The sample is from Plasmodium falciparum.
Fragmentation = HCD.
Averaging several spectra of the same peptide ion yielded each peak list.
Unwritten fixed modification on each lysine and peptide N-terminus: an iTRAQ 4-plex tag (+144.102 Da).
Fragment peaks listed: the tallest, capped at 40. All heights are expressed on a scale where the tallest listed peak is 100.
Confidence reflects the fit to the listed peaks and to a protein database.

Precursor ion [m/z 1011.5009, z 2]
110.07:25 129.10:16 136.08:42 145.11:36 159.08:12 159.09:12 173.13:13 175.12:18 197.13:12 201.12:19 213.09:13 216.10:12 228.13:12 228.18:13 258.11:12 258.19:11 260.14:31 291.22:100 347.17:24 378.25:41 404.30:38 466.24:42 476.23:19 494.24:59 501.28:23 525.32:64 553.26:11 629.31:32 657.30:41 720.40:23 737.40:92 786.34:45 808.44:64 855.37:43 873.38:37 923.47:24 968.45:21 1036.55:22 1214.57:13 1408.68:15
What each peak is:
imm Y: 136.08
tag ion: 145.11
internal-SI-CO: 173.13
internal-SI: 201.12
internal-PD: 213.09
b1: 260.14
y1: 291.22
b2: 347.17
y2: 378.25
a3: 466.24
b3-H2O: 476.23
b3: 494.24
y3: 525.32
a4: 629.31
b4: 657.30
y5: 737.40
b5: 786.34
y6: 808.44
b6-H2O: 855.37
b6: 873.38
y7: 923.47
b7-H2O: 968.45
y8: 1036.55
b9: 1214.57
Peptide matches:
#1 DSFYESIIDAPDFSK - 99%
Modifications: only the fixed ones
Calculated mass: 2020.9873 Da